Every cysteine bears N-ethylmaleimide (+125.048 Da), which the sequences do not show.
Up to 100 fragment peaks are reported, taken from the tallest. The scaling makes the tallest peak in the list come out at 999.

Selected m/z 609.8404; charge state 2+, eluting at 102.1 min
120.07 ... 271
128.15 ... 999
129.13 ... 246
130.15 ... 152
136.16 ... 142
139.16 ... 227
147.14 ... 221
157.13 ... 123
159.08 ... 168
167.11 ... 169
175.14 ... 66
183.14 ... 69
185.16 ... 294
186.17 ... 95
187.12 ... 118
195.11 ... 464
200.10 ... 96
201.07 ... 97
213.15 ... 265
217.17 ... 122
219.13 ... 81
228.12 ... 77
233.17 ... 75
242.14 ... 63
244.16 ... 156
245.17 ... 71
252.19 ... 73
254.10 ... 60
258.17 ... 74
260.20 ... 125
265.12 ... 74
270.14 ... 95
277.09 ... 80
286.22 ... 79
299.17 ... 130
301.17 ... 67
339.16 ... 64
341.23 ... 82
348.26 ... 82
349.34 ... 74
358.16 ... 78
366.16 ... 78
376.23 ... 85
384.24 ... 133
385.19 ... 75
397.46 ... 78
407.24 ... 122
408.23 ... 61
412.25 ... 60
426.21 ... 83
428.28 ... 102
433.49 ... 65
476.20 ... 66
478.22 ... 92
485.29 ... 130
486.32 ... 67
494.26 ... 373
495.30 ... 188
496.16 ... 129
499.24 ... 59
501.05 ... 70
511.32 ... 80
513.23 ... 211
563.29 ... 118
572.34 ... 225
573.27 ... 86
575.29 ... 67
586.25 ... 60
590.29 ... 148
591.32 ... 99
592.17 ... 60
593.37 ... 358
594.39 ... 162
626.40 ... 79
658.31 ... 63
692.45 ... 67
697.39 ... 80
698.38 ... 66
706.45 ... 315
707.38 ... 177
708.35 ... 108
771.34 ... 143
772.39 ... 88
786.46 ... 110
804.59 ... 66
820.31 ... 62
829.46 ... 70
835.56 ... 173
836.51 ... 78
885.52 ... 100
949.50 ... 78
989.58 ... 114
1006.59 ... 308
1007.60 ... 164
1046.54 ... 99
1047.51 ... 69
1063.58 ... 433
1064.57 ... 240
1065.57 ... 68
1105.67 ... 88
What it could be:
#1 [Acetyl]-LGGNEIVSFLK (70%)
Observed mass: 1217.666 Da
Peak annotations:
- 128.15: a1
- 195.11: b2-H2O
- 1063.58: y10
- 494.26: y4
- 593.37: y5
- 706.45: y6
- 1006.59: y9
- 185.16: a2
- 120.07: Imm-F
- 213.15: b2
- 1064.57: y10 isotope
- 147.14: y1
- 513.23: b5
- 835.56: y7
- 1007.60: y9 isotope
- 594.39: y5 isotope
- 384.24: b4
- 260.20: y2
- 407.24: y3
- 989.58: y9-NH3
- 1046.54: y10-NH3
- 270.14: b3
- 697.39: a7
- 626.40: b6
- 836.51: y7 isotope
- 366.16: b4-H2O
- 949.50: y8
- 252.19: b3-H2O
- 1047.51: y10-NH3 isotope
- 575.29: y5-H2O
- 476.20: y4-H2O

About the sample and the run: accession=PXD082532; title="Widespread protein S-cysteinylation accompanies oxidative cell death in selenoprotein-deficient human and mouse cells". Species listed for the study: Homo sapiens and Mus musculus. Conditions of this sample: extract: in-gel tryptic digest. Peptides were produced with trypsin as the protease. The mass spectrometer used was Orbitrap Fusion Lumos, with HCD as the fragmentation method. Fragment tolerance: 0.5 m/z.